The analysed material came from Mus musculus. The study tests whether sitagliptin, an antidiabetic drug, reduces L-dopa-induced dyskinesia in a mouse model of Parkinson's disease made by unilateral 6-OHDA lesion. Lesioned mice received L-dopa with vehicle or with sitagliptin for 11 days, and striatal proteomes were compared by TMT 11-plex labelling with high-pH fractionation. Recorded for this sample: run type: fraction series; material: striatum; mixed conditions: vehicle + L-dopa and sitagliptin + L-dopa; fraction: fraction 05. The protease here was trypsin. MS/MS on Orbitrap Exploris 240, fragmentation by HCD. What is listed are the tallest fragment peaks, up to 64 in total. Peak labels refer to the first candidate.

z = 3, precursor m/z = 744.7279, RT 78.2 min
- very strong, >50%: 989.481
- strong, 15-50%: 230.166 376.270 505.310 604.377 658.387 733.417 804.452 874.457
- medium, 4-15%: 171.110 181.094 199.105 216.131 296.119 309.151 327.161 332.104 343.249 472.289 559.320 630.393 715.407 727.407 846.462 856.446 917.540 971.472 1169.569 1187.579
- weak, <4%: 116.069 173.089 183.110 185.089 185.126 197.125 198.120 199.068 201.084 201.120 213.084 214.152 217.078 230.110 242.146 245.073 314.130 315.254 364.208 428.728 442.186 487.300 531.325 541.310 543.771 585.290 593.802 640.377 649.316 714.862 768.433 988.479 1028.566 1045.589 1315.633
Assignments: 376.270 (y1+) | 505.310 (y2+) | 604.377 (y3+) | 733.417 (y4+) | 804.452 (y5+) | 917.540 (y6+) | 1045.589 (y7+) | 343.249 (b1+) | 472.289 (b2+) | 559.320 (b3+) | 658.387 (b4+) | 874.457 (b6+) | 989.481 (b7+) | 1187.579 (b9+) | 1315.633 (b10+) | 487.300 (y2-H2O+) | 715.407 (y4-H2O+) | 1028.566 (y7-NH3+) | 541.310 (b3-H2O+) | 640.377 (b4-H2O+) | 727.407 (b5-H2O+) | 856.446 (b6-H2O+) | 971.472 (b7-H2O+) | 1169.569 (b9-H2O+) | 315.254 (a1+) | 531.325 (a3+) | 630.393 (a4+) | 846.462 (a6+) | 171.110 (internal PT-CO) | 173.089 (internal AE-CO) | 181.094 (internal PT-H2O) | 185.089 (internal DP-CO) | 185.126 (internal LA) | 199.068 (internal ES-H2O) | 199.105 (internal PT) | 201.084 (internal AE) | 213.084 (internal DP) | 214.152 (internal QL-CO) | 217.078 (internal ES) | 230.110 (internal TQ) | 242.146 (internal QL) | 245.073 (internal ED) | 296.119 (internal DPT-H2O) | 309.151 (internal PTQ-H2O) | 314.130 (internal DPT) | 327.161 (internal PTQ) | 332.104 (internal SED) | 442.186 (internal DPTQ) | 230.166 (tag ion)
Leading candidate: (+229.16)-LESVSEDPTQLAEVEK(+229.16) (almost certain)
Mods: a TMT 6/10/11-plex tag on the N-terminus and a TMT 6/10/11-plex tag on K16
Chemical formula: C91[13C]8H164N20[15N]2O35
Theoretical neutral mass: 2231.1939 Da
Error: -14.3 ppm
Matched intensity: 94%
Protein match: N-terminal kinase-like protein (Scyl1, Q9EQC5)
Location: 537-552
Organism: Mus musculus
Neutral mass: 2231.162 Da
Stretches of unproven order: S5-E6, P8-T9